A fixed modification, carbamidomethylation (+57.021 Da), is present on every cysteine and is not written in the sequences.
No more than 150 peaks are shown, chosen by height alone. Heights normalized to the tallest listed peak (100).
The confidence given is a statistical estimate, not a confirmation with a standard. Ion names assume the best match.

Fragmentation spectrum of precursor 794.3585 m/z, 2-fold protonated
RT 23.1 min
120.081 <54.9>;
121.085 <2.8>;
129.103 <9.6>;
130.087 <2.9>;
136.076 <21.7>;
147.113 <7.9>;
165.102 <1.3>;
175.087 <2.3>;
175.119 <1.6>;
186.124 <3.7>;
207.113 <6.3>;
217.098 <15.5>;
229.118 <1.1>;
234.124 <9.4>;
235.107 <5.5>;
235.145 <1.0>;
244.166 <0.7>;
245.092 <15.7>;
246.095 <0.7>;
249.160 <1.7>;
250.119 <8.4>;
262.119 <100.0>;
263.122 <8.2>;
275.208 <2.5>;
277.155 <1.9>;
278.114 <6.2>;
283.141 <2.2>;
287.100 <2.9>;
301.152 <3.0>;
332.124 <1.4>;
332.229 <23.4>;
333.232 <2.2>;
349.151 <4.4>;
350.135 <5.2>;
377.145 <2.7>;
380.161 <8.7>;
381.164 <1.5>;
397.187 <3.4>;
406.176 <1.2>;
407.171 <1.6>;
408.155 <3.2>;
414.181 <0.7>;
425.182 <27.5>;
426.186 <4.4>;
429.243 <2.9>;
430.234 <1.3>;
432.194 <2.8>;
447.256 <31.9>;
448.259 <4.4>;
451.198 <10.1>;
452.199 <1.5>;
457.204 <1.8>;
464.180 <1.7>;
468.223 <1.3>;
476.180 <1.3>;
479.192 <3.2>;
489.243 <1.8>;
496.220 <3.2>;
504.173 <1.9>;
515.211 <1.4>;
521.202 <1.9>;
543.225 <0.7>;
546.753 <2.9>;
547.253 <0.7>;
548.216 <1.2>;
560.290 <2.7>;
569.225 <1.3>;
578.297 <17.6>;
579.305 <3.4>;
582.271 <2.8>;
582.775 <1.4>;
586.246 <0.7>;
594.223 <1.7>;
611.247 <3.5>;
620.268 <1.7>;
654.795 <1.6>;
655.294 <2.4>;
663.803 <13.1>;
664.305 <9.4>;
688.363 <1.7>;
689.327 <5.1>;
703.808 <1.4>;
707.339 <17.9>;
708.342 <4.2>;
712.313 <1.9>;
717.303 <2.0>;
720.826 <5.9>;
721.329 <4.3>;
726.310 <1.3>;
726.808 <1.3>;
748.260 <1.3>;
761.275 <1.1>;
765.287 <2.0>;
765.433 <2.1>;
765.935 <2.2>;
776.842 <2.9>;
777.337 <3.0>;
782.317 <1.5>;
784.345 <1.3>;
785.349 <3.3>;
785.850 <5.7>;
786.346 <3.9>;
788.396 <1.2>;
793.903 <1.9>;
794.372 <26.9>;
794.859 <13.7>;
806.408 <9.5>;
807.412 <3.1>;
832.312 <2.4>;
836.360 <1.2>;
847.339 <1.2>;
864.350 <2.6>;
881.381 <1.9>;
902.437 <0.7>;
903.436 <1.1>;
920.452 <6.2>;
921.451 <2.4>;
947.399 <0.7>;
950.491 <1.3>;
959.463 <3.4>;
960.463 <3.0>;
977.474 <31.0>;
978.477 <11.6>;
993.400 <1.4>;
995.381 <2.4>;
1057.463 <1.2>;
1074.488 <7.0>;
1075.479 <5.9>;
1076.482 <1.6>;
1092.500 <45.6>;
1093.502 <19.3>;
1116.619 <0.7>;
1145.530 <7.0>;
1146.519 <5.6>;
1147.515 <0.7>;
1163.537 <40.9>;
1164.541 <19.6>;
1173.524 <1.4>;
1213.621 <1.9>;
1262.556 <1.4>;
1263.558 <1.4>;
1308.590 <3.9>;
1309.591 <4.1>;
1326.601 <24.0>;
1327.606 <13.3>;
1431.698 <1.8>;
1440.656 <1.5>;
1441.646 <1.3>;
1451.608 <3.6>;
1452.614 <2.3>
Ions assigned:
imm. F: 120.08
imm. F M+1: 121.09
y_1-H2O: 129.10
y_1-NH3: 130.09
imm. Y: 136.08
y_1: 147.11
internal-GK: 186.12
internal-YA-CO: 207.11
internal-VE: 229.12
a_2: 234.12
internal-YA: 235.11
b_2-NH3: 245.09
b_2-NH3 M+1: 246.10
internal-NY-CO: 250.12
b_2: 262.12
b_2 M+1: 263.12
y_2: 275.21
internal-NY: 278.11
internal-DGN: 287.10
internal-N(deam)GK: 301.15
y_3: 332.23
y_3 M+1: 333.23
internal-NYA: 349.15
internal-YAD: 350.14
a_3: 397.19
b_3-H2O: 407.17
b_3-NH3: 408.16
b_3: 425.18
b_3 M+1: 426.19
y_4-H2O: 429.24
y_4-NH3: 430.23
internal-MN(deam)GK: 432.19
y_4: 447.26
y_4 M+1: 448.26
internal-NYAD: 464.18
a_4: 468.22
b_4-NH3: 479.19
y_9^2: 489.24
b_4: 496.22
y_10^2: 546.75
y_10^2 M+1: 547.25
y_5: 578.30
y_5 M+1: 579.31
y_11^2: 582.27
y_11^2 M+1: 582.78
b_5-NH3: 594.22
b_5: 611.25
y_12-H2O^2: 654.80
y_12-NH3^2: 655.29
y_12^2: 663.80
y_12^2 M+1: 664.31
y_6-H2O: 689.33
y_6: 707.34
y_6 M+1: 708.34
y_13^2: 720.83
y_13^2 M+1: 721.33
b_7-NH3: 765.29
b_7: 782.32
precursor-H2O^2: 785.35
precursor-NH3^2: 785.85
precursor-NH3^2 M+1: 786.35
y_7-H2O: 788.40
y_7: 806.41
y_7 M+1: 807.41
b_8-NH3: 864.35
b_8: 881.38
y_8-H2O: 902.44
y_8: 920.45
y_8 M+1: 921.45
y_9-H2O: 959.46
y_9-H2O M+1: 960.46
y_9: 977.47
y_9 M+1: 978.48
b_9-NH3: 993.40
y_10-H2O: 1074.49
y_10-H2O M+1: 1075.48
y_10-H2O M+2: 1076.48
y_10: 1092.50
y_10 M+1: 1093.50
y_11-H2O: 1145.53
y_11-NH3: 1146.52
y_11-NH3 M+1: 1147.52
y_11: 1163.54
y_11 M+1: 1164.54
y_12-H2O: 1308.59
y_12-H2O M+1: 1309.59
y_12: 1326.60
y_12 M+1: 1327.61
y_13: 1440.66
y_13 M+1: 1441.65
Peptide: FNYADGNVEMN(deam)GKK - 99%
Modified residues: deamidation on N11; Chemical formula: C68H102N18O24S; Calculated monoisotopic mass: 1586.7035 Da; Precursor error: -0.7 ppm; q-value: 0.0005; Protein match: DUF945 family protein (GPY51_03915, A0A6L9JGS7); Protein positions: 456-469; Organism: Photorhabdus laumondii; Order not fixed by the main ion series: none

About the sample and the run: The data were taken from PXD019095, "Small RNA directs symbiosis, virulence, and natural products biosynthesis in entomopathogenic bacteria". Species sampled: Photorhabdus laumondii. Cell pellets lysed in deoxycholate buffer, reduced with TCEP, alkylated with chloroacetamide, trypsin digested, desalted on C18 spin columns; nanoLC C18 30 min gradient on Q Exactive Plus, label-free quantification. Proteins were proteolysed with trypsin.